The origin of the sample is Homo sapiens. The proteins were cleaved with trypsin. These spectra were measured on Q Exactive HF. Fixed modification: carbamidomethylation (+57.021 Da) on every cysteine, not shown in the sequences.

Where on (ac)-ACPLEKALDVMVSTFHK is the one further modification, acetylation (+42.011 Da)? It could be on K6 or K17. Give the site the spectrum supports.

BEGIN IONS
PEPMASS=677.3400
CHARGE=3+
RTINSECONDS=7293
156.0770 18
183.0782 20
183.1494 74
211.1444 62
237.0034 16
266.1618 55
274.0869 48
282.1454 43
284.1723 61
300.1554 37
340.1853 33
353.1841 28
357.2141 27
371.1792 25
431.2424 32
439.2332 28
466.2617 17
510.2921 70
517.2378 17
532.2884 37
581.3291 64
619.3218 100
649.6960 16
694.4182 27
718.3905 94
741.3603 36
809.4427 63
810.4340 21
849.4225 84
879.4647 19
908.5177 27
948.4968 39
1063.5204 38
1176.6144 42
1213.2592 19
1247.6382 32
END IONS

Compatible with y5 at 619.3218, y6 at 718.3905 and y7 at 849.4225: K6. Not compatible: K17. The answer is K6, corresponding to (ac)-ACPLEK(ac)ALDVMVSTFHK.

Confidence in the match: 99%
Peaks accounted for: int PL-CO (183.1494), int PL (211.1444), y2-H2O (266.1618), b2 (274.0869), int EK(ac)-H2O (282.1454), y2 (284.1723), int EK(ac) (300.1554), int PLE (340.1853), y3 (431.2424), int PLEK(ac) (510.2921), y4 (532.2884), int PLEK(ac)A (581.3291), y5 (619.3218), int PLEK(ac)AL (694.4182), y6 (718.3905), b13-NH3^2 (741.3603), y7 (849.4225), y8 (948.4968), y9 (1063.5204), y10 (1176.6144), y11 (1247.6382)